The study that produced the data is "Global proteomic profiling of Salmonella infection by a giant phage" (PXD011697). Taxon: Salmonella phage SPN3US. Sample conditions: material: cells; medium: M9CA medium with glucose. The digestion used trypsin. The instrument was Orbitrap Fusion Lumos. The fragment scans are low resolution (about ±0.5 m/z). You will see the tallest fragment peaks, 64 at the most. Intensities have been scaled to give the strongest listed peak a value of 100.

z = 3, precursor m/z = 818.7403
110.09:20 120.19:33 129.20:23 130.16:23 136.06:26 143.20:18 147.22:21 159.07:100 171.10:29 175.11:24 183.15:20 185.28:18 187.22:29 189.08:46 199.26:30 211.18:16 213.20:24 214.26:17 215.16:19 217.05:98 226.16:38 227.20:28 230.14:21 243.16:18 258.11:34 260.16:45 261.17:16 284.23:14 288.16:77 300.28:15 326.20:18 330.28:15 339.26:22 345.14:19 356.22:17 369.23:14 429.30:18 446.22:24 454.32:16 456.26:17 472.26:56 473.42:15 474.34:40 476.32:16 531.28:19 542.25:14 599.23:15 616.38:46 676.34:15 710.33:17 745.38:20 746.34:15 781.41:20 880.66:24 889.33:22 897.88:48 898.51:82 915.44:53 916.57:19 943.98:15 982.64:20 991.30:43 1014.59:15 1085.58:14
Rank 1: SEAWWPQLHSFAVGLEGSPDLK
Estimated confidence: 99%
Chemical formula: C114H164N28O33; Calculated monoisotopic mass: 2453.2016 Da; Mass error: -1.0 ppm; Share of listed intensity explained: 49%; Cleavages seen: 12 of 21; Measured neutral mass: 2453.199 Da
Assigned peaks:
m/z 147.22: y1
m/z 260.16: y2
m/z 472.26: y4
m/z 616.38: y6
m/z 745.38: y7
m/z 915.44: y9
m/z 1014.59: y10
m/z 1085.58: y11
m/z 897.88: y17++
m/z 991.30: y18++
m/z 217.05: b2
m/z 288.16: b3
m/z 243.16: y2-NH3
m/z 542.25: y5-NH3
m/z 456.26: b4-H2O
m/z 676.34: b11-H2O++
m/z 189.08: a2
m/z 446.22: a4
m/z 599.23: y17+++ or y6-NH3
m/z 110.09: Imm-H
m/z 120.19: Imm-F
m/z 159.07: Imm-W
m/z 473.42: y4 isotope
m/z 916.57: y9 isotope